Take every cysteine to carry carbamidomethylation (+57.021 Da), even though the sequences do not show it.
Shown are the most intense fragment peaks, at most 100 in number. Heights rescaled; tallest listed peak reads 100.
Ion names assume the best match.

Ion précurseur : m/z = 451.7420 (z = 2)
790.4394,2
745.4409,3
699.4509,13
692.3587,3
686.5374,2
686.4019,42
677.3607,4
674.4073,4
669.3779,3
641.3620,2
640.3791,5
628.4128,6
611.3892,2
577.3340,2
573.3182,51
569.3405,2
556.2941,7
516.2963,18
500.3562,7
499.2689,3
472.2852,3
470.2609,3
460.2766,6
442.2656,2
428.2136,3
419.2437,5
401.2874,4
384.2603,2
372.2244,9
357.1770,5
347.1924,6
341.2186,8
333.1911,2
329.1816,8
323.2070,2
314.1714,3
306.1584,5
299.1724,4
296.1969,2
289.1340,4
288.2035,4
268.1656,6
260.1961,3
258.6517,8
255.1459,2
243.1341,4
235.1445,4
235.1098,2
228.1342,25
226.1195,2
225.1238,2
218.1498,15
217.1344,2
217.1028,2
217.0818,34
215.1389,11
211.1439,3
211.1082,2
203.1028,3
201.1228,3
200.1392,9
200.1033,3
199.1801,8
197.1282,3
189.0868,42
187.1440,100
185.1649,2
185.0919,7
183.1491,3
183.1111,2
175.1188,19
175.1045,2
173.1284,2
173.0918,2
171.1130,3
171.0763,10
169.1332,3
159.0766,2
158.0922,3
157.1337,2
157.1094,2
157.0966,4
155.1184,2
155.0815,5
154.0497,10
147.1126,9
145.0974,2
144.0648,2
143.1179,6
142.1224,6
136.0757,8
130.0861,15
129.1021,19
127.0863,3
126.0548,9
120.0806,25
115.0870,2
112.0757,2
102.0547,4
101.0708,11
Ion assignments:
ion	m/z
y1+ +R	175.1188
y2+ +M	306.1584
y3+ +L	419.2437
y4+ +P	516.2963
y4++	258.6517
y5+ +G	573.3182
y6+ +L	686.4019
b2+ +SE	217.0818
y1-H2O+	157.1094
y1-NH3+	158.0922
y2-NH3+	289.1340
y4-NH3+	499.2689
y5-NH3+	556.2941
y6-NH3+	669.3779
a2+	189.0868
internal LGP	268.1656
E immonium	102.0547
First choice: SELGPLMR
Estimated confidence: firm
Next best: -
Modified residues: none
Monoisotopic mass: 901.4691 Da
Precursor mass error: +0.3 ppm
Matched intensity: 33%
Backbone bonds with an ion: 6 of 7
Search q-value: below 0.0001
From protein: Ubiquitin carboxyl-terminal hydrolase 4 (USP4, Q13107)
Protein positions: 18-25
Species: Homo sapiens
Residues the ladder does not order: S1-E2

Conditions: The sample analysed here came from Homo sapiens. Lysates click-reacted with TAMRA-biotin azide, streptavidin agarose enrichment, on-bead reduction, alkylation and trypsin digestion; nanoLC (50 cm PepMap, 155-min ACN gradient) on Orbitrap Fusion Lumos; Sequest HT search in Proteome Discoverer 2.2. The proteins had been digested by trypsin. Spectra were acquired by HCD fragmentation; the instrument was Orbitrap Fusion Lumos.